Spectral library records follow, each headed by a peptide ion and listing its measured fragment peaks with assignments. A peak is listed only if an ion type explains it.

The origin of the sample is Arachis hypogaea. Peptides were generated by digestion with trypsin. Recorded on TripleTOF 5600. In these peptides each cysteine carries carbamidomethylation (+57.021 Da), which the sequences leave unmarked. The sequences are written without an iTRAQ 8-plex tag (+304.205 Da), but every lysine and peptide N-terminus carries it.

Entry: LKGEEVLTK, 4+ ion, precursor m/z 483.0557
305.216	18	whole tag
390.300	13	a1+
418.296	38	b1+
451.320	100	y1+
552.370	68	y2+
665.458	18	y3+
850.601	24	b2+
907.626	17	b3+
1036.650	37	b4+
1165.700	57	b5+
How sure: very strong, 99%

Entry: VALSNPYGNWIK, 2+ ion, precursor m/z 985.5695
404.277	59	b1+
451.315	100	y1+
475.310	28	b2+
564.401	12	y2+
588.402	17	b3+
675.423	14	b4+
789.477	38	b5+
977.064	21	precursor-NH3++
1049.599	16	b7+
1181.680	12	y7+
1295.710	14	y8+
1382.732	26	y9+
1406.763	10	b10+
How sure: very strong, 99%

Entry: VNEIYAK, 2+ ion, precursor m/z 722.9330
404.287	65	b1+
451.318	100	y1+
518.320	25	b2+
522.362	21	y2+
647.365	81	b3+
685.430	18	y3+
713.935	21	precursor-H2O++
714.425	27	precursor-NH3++
732.464	16	a4+
760.457	61	b4+
798.509	23	y4+
994.571	26	b6+
1041.578	27	y6+
How sure: very strong, 99%

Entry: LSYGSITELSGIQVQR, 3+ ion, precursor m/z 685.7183
136.074	75	immonium Y
175.116	40	y1+
303.178	24	y2+
305.208	63	whole tag
402.242	21	y3+
418.297	100	b1+
487.309	36	b2-H2O+
505.321	42	b2+
643.383	21	y5+
700.390	40	y6+
725.406	48	b4+
787.432	91	y7+
794.429	66	b5-H2O+
812.438	62	b5+
900.509	55	y8+
925.517	35	b6+
1008.566	40	b7-H2O+
1029.562	23	y9+
1130.616	22	y10+
1155.633	24	b8+
How sure: very strong, 99%